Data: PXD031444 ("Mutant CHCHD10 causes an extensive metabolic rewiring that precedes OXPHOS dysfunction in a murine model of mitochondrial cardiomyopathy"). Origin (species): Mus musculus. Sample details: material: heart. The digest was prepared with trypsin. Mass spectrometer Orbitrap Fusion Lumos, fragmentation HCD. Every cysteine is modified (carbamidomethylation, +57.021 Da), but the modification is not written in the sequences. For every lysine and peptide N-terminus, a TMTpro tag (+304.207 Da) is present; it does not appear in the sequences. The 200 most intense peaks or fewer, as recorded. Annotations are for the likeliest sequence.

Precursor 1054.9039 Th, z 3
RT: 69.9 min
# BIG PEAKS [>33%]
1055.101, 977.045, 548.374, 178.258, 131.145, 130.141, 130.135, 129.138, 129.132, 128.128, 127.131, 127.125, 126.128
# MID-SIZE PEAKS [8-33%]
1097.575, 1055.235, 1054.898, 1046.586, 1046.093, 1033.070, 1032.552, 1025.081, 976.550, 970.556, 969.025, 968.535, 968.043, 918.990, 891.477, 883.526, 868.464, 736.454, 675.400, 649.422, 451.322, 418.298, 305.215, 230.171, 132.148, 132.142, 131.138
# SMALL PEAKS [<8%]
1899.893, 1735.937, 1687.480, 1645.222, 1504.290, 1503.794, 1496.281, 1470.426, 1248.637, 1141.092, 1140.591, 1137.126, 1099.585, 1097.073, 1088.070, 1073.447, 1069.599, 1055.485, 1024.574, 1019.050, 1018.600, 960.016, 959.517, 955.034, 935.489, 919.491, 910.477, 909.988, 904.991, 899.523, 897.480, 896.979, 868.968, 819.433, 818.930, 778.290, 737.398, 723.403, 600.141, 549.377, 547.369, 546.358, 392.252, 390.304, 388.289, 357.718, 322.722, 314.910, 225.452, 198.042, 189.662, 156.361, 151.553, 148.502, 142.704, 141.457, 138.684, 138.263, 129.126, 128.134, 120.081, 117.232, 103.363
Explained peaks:
- 451.322: y1
- 548.374: y2
- 649.422: y3
- 736.454: y4
- 883.526: y5
- 970.556: y6
- 418.298: b1
- 546.358: b2
- 675.400: b3
- 891.477: b5
- 737.398: b10^2
- 818.930: b11^2
- 1735.937: b12
- 868.464: b12^2
- 918.990: b13^2
- 1032.552: b15^2
- 1097.073: b16^2
- 1140.591: b17^2
- 910.477: b13-17^2
- 959.517: b14-18^2
- 1248.637: b19-18^2
- 390.304: a1
- 1054.898: p^3
- 120.081: immonium F
- 305.215: whole tag
- 126.128: reporter
- 127.125: reporter
- 127.131: reporter
- 128.128: reporter
- 128.134: reporter
- 129.126: reporter
- 129.132: reporter
- 129.138: reporter
- 130.135: reporter
- 130.141: reporter
- 131.138: reporter
- 131.145: reporter
- 132.142: reporter
- 132.148: reporter
- 549.377: y2 13C
- 819.433: b11^2 13C
- 868.968: b12^2 13C
- 919.491: b13^2 13C
- 960.016: b14-18^2 13C
- 1055.235: p^3 13C
- 1097.575: b16^2 13C
- 1141.092: b17^2 13C
Ranked matches: {"LQESEPIRSEYVTVQESFSTPK": "99%"}
PTMs: only the fixed ones
Chemical formula: C128[13C]14H226N30[15N]4O46
Calculated mass: 3161.6742 Da
Precursor error: +5.0 ppm
Matched intensity: 62%
Cleavages seen: 15 of 21
From protein: Platelet endothelial cell adhesion molecule (Pecam1, Q08481)
Organism: Mus musculus
Precursor neutral mass: 3161.690 Da